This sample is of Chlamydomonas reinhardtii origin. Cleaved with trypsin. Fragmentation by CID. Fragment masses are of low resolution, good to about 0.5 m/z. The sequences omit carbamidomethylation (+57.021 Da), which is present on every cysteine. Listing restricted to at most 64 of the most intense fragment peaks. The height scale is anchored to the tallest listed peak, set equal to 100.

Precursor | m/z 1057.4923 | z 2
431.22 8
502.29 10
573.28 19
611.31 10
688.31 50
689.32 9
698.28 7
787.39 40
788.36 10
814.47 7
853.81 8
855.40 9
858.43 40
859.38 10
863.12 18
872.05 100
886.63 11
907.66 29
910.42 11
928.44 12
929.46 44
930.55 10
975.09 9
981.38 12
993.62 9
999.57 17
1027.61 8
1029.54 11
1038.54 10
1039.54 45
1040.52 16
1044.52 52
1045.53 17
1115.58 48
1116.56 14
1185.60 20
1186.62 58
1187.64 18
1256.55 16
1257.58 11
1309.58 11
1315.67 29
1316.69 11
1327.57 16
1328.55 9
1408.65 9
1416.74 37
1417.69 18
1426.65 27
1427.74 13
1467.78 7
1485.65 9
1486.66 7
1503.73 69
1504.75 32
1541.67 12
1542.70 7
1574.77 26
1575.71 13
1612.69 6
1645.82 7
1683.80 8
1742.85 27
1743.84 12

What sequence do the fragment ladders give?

With m/z 1057.4923 and charge 2+, the precursor has a neutral mass of 2112.970 Da.

The y-ion series, read from the C-terminus, with a start of 19.018 (water plus a proton):
y? 431.22: +412.20 = an unresolved gap
y? 502.29: +71.07 = A
y? 573.28: +70.99 = A
y? 688.31: +115.03 = D
y? 787.39: +99.08 = V
y? 858.43: +71.04 = A
y? 929.46: +71.03 = A
y? 1044.52: +115.06 = D
y? 1115.58: +71.06 = A
y? 1186.62: +71.04 = A
y? 1315.67: +129.05 = E
y? 1416.74: +101.07 = T
y? 1503.73: +86.99 = S
y? 1574.77: +71.04 = A
y? 1645.82: +71.05 = A
y? 1742.85: +97.03 = P
Gap from the last y ion to MH+: 371.13 = an unresolved gap

b ladder from the N-terminus, baseline proton = 1.007:
b? 611.31: +610.30 = an unresolved gap
b? 698.28: +86.97 = S
b? 928.44: +230.16 = maybe D + D, or E + T, or M + V; order not shown
b? 999.57: +71.13 = A
b? 1185.60: +186.03 = maybe W, or A + D, or E + G, or S + V; order not shown
b? 1256.55: +70.95 = A
b? 1327.57: +71.02 = A
b? 1426.65: +99.08 = V
b? 1541.67: +115.02 = D
b? 1612.69: +71.02 = A
b? 1683.80: +71.11 = A
From the last b ion to the whole peptide (MH+, less water): 412.17 = an unresolved gap

Result: (371.13 Da)PAASTEAADAAVDAA(412.20 Da), incomplete where a mass is shown.

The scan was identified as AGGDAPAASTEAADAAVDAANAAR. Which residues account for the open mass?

- AGGDA: calculated 371.144, observed 371.13
- NAAR: calculated 412.218, observed 412.20
Its calculated mass is 2112.967 Da, and the precursor gives 2112.970.

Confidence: high, 99%
Fragment assignments: y19^2 (872.05) | y16 (1503.73) | y13 (1186.62) | y11 (1044.52) | y7 (688.31) | y12 (1115.58) | y10 (929.46) | y9 (858.43) | y8 (787.39) | y15 (1416.74) | y16 13C (1504.75) | y14 (1315.67) | y20^2 (907.66) | y19 (1742.85) | b17 (1426.65) | y17 (1574.77) | b14 (1185.60) | y6 (573.28) | y19-H2O^2 (863.12) | y13 13C (1187.64) | y15 13C (1417.69) | b12 (999.57) | y11 13C (1045.53) | b16 (1327.57) | b15 (1256.55) | y12 13C (1116.56) | y17 13C (1575.71) | b17 13C (1427.74) | y19 13C (1743.84) | b18 (1541.67) | b11 (928.44) | b12-H2O (981.38) | b15 13C (1257.58) | b11-H2O (910.42) | b16-H2O (1309.58) | y14 13C (1316.69) | y9 13C (859.38) | b8 (611.31) | y10 13C (930.55) | y8 13C (788.36) | y5 (502.29) | b16 13C (1328.55) | y7 13C (689.32) | y22^2 (993.62) | b17-H2O (1408.65) | y4 (431.22) | b20 (1683.80) | y11-NH3 (1027.61) | b9 (698.28) | y18 (1645.82) | b18 13C (1542.70) | y18-H2O^2 (814.47) | b19 (1612.69)